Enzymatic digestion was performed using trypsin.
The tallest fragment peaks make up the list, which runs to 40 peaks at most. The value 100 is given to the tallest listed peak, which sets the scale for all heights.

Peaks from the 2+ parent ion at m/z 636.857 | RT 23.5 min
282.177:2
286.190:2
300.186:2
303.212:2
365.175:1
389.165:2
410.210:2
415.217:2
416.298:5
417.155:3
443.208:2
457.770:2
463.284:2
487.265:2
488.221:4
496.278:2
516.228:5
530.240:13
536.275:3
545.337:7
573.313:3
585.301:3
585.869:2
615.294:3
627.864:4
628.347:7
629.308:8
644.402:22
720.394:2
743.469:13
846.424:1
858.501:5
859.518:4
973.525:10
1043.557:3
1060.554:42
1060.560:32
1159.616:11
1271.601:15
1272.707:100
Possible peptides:
1. LVSDDVVEIRK (confidence 50%)
2. LVSDDVVELRK (confidence 50%)
Measured neutral mass: 1271.699 Da
Assignments (best match):
* 282.177 = b3-H2O
* 286.190 = y2-NH3
* 300.186 = b3
* 303.212 = y2
* 415.217 = b4
* 416.298 = y3
* 417.155 = int(VSDD)
* 443.208 = int(DVVE)
* 487.265 = y8^2+
* 530.240 = b5
* 545.337 = y4
* 627.864 = prec-H2O^2+
* 628.347 = prec-NH3^2+
* 629.308 = b6
* 644.402 = y5
* 743.469 = y6
* 858.501 = y7
* 973.525 = y8
* 1060.560 = y9
* 1159.616 = y10
* 1272.707 = prec